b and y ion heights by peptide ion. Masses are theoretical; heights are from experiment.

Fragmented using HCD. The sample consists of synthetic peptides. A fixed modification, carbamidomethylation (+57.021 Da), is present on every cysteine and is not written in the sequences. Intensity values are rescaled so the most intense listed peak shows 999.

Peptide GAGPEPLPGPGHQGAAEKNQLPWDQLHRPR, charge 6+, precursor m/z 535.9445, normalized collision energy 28
m=129.066;h=62 [b2],
m=175.119;h=20 [y1],
m=186.087;h=26 [b3],
m=272.172;h=37 [y2],
m=283.140;h=54 [b4],
m=402.216;h=32 [y9^3],
m=403.741;h=230 [y6^2],
m=412.183;h=275 [b5],
m=461.254;h=31 [y7^2],
m=509.235;h=417 [b6],
m=554.294;h=41 [y8^2],
m=563.310;h=38 [y13^3],
m=565.332;h=18 [y4],
m=602.820;h=999 [y9^2],
m=606.324;h=39 [y14^3],
m=622.320;h=129 [b7],
m=630.003;h=20 [y15^3],
m=653.682;h=26 [y16^3],
m=659.362;h=174 [y10^2],
m=672.689;h=101 [y17^3],
m=697.844;h=21 [b16^2],
m=715.375;h=96 [y18^3],
m=723.392;h=110 [y11^2],
m=761.061;h=64 [y19^3],
m=780.069;h=32 [y20^3],
m=780.413;h=307 [y12^2],
m=806.474;h=23 [y6],
m=812.419;h=120 [y21^3],
m=831.427;h=112 [y22^3],
m=863.778;h=128 [y23^3],
m=908.982;h=24 [y14^2],
m=944.500;h=20 [y15^2],
m=1008.530;h=53 [y17^2]

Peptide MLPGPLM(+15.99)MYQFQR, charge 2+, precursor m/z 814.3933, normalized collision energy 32
m=175.119;h=130 [y1],
m=245.132;h=63 [b2],
m=303.178;h=50 [y2],
m=450.246;h=85 [y3],
m=496.259;h=13 [b5],
m=510.225;h=17 [y7^2],
m=566.768;h=13 [y8^2],
m=578.305;h=93 [y4],
m=615.294;h=221 [y9^2],
m=643.805;h=90 [y10^2],
m=692.331;h=999 [y11^2],
m=741.368;h=185 [y5],
m=748.873;h=19 [y12^2],
m=872.408;h=255 [y6],
m=1019.444;h=147 [y7],
m=1132.528;h=50 [y8],
m=1229.581;h=48 [y9],
m=1286.602;h=75 [y10],
m=1383.655;h=80 [y11]

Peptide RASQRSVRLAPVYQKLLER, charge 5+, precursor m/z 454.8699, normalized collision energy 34
m=158.092;h=46 [b3^2],
m=175.119;h=438 [y1],
m=209.126;h=7 [y3^2],
m=222.122;h=45 [b4^2],
m=228.146;h=36 [b2],
m=265.668;h=31 [y4^2],
m=300.172;h=54 [b5^2],
m=304.162;h=226 [y2],
m=314.518;h=79 [b8^3],
m=315.178;h=24 [b3],
m=329.716;h=34 [y5^2],
m=343.688;h=17 [b6^2],
m=352.212;h=30 [b9^3],
m=375.892;h=293 [b10^3],
m=382.561;h=10 [y9^3],
m=393.222;h=20 [b7^2],
m=408.242;h=266 [b11^3],
m=417.246;h=999 [y3],
m=441.265;h=910 [b12^3],
m=471.273;h=8 [b8^2],
m=475.277;h=32 [y7^2],
m=495.620;h=597 [b13^3],
m=524.811;h=15 [y8^2],
m=527.815;h=11 [b9^2],
m=530.330;h=885 [y4],
m=538.306;h=463 [b14^3],
m=563.334;h=25 [b10^2],
m=573.338;h=34 [y9^2],
m=581.004;h=172 [b15^3],
m=599.337;h=8 [b5],
m=611.860;h=38 [b11^2],
m=658.425;h=227 [y5],
m=661.394;h=236 [b12^2],
m=699.408;h=22 [b18^3],
m=742.926;h=97 [b13^2],
m=786.483;h=38 [y6],
m=806.955;h=25 [b14^2],
m=949.547;h=19 [y7]

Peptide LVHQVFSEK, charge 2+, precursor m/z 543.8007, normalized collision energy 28
m=147.113;h=83 [y1],
m=213.160;h=37 [b2],
m=276.155;h=17 [y2],
m=350.219;h=106 [b3],
m=363.187;h=52 [y3],
m=437.725;h=999 [y7^2],
m=478.277;h=44 [b4],
m=487.259;h=123 [y8^2],
m=510.256;h=60 [y4],
m=577.346;h=45 [b5],
m=609.324;h=96 [y5],
m=724.414;h=24 [b6],
m=737.383;h=185 [y6],
m=811.446;h=13 [b7],
m=874.442;h=264 [y7],
m=940.489;h=17 [b8],
m=973.510;h=17 [y8]

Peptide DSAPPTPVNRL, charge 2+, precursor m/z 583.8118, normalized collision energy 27
m=203.066;h=8 [b2],
m=274.103;h=12 [b3],
m=288.203;h=2 [y2],
m=299.687;h=2 [y5^2],
m=350.211;h=3 [y6^2],
m=371.156;h=14 [b4],
m=398.737;h=21 [y7^2],
m=402.246;h=4 [y3],
m=447.264;h=999 [y8^2],
m=468.209;h=1 [b5],
m=482.782;h=27 [y9^2],
m=501.314;h=1 [y4],
m=518.265;h=1 [b10^2],
m=569.257;h=7 [b6],
m=598.367;h=57 [y5],
m=699.415;h=10 [y6],
m=765.378;h=1 [b8],
m=796.468;h=112 [y7],
m=893.520;h=100 [y8],
m=964.557;h=4 [y9]

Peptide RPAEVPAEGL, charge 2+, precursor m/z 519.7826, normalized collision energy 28
m=132.102;h=269 [y1],
m=189.123;h=577 [y2],
m=277.158;h=18 [b5^2],
m=318.166;h=73 [y3],
m=325.198;h=10 [b3],
m=325.685;h=160 [b6^2],
m=361.203;h=52 [b7^2],
m=389.203;h=12 [y4],
m=425.725;h=88 [b8^2],
m=454.235;h=249 [b9^2],
m=454.241;h=249 [b4],
m=486.256;h=275 [y5],
m=553.309;h=837 [b5],
m=585.324;h=23 [y6],
m=650.362;h=13 [b6],
m=721.399;h=652 [b7],
m=850.442;h=999 [b8],
m=907.463;h=466 [b9]

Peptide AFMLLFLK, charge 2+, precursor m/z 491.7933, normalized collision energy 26
m=147.113;h=62 [y1],
m=219.113;h=343 [b2],
m=260.197;h=61 [y2],
m=350.153;h=93 [b3],
m=382.741;h=21 [y6^2],
m=407.265;h=123 [y3],
m=456.275;h=69 [y7^2],
m=463.237;h=29 [b4],
m=520.349;h=178 [y4],
m=633.433;h=377 [y5],
m=764.474;h=999 [y6],
m=911.542;h=55 [y7]